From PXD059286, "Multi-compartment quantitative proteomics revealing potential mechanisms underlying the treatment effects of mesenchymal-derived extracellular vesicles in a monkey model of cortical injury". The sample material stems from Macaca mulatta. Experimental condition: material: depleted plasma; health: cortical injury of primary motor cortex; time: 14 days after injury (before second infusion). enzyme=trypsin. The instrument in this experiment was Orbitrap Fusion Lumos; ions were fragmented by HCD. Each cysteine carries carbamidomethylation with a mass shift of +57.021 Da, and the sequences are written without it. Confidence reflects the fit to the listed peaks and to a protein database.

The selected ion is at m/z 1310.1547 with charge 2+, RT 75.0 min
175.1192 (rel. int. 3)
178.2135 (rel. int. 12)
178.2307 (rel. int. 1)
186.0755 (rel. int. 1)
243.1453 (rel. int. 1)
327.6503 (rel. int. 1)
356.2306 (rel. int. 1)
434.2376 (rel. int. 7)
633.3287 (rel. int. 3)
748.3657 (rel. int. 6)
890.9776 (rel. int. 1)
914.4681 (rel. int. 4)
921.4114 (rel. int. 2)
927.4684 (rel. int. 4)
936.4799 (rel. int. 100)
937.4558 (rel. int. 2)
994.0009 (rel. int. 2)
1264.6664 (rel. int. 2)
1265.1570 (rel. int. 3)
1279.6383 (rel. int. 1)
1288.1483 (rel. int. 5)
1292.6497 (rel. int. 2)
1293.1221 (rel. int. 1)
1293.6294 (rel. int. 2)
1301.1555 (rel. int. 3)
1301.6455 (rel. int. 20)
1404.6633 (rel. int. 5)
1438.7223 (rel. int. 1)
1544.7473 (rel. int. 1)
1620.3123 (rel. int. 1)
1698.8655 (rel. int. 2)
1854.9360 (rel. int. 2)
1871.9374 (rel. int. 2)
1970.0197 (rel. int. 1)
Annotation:
175.1192 y1
434.2376 y4
921.4114 y8
1404.6633 y12
1871.9374 y16
936.4799 y16 2+
994.0009 y17 2+
243.1453 b2
356.2306 b3
748.3657 b6
1854.9360 y16-NH3
927.4684 y16-H2O 2+
1301.1555 prec-H2O 2+
1301.6455 prec-NH3 2+
Plausible peptides:
1) NKLNYDPTIRPICLPCTEGTTR (confidence 0.90)
PTMs: only the fixed ones | Molecular formula: C111H183N33O36S2 | Calculated mass: 2618.2945 Da | Error: +0.1 ppm | Matched intensity: 77% | Bond coverage: 8 of 21 | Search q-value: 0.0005 | Order not shown by the fragments: N1-K2, N4-Y5, P7-R10, P11-L14, P15-E18, G19-T21